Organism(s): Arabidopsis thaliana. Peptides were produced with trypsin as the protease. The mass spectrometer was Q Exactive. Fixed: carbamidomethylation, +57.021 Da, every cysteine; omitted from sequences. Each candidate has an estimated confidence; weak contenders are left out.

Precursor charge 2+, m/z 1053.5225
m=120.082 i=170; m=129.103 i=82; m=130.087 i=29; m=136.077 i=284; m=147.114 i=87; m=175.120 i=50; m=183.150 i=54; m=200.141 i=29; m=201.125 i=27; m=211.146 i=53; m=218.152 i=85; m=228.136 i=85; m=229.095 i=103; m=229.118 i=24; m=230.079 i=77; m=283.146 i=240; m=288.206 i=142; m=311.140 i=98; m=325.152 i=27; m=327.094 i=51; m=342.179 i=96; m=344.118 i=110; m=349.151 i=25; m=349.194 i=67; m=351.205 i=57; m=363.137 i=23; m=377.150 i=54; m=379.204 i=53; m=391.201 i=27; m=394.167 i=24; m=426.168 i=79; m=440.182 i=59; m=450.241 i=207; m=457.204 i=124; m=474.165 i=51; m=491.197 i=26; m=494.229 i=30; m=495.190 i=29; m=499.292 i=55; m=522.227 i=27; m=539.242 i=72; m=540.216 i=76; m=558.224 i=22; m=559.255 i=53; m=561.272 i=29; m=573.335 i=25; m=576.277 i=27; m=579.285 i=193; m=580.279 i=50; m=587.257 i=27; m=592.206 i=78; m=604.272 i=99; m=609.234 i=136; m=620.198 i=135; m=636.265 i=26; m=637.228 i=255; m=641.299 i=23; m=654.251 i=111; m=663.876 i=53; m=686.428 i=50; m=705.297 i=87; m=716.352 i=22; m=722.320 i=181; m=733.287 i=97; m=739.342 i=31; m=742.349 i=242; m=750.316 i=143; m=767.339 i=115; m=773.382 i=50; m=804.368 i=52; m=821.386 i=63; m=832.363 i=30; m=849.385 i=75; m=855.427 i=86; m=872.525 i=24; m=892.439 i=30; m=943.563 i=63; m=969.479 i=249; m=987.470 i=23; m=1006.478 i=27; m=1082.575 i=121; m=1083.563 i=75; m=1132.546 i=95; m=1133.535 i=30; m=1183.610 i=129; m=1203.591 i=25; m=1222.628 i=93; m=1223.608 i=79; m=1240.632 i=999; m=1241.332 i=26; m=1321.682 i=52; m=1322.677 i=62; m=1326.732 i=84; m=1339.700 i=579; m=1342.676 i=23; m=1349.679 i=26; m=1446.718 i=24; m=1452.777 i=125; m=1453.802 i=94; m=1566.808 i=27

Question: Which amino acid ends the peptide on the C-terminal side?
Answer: Lysine (K).

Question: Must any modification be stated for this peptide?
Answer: Negative.

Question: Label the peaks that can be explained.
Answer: 120.082 = Imm-F | 129.103 = y1-H2O+ | 130.087 = y1-NH3+ | 136.077 = Imm-Y | 147.114 = y1+ | 200.141 = y2-H2O+ | 201.125 = y2-NH3+ | 218.152 = y2+ | 228.136 = int. NL | 229.095 = int. NN | 230.079 = int. DN | 283.146 = a2+ | 311.140 = b2+ | 342.179 = int. NNL | 349.194 = y3+ | 377.150 = int. FDN | 391.201 = int. NLY | 426.168 = b3+ | 450.241 = y4+ | 457.204 = int. DNNL | 540.216 = b4+ | 561.272 = y5-H2O+ | 579.285 = y5+ | 637.228 = b5-NH3+ | 654.251 = b5+ | 739.342 = a6+ | 742.349 = y6+ | 750.316 = b6-NH3+ | 767.339 = b6+ | 849.385 = b7-NH3+ | 855.427 = y7+ | 969.479 = y8+ | 1006.478 = b9-H2O+ | 1082.575 = y9+ | 1183.610 = y10+ | 1222.628 = y11-H2O+ | 1223.608 = y11-NH3+ | 1240.632 = y11+ | 1321.682 = y12-H2O+ | 1322.677 = y12-NH3+ | 1339.700 = y12+ | 1452.777 = y13+ | 1566.808 = y14+

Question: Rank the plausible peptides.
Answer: {"YFDNNLVGTINLYETMAK": "99%"}

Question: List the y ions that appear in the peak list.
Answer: y1, y2, y3, y4, y5, y6, y7, y8, y9, y10, y11, y12, y13 and y14.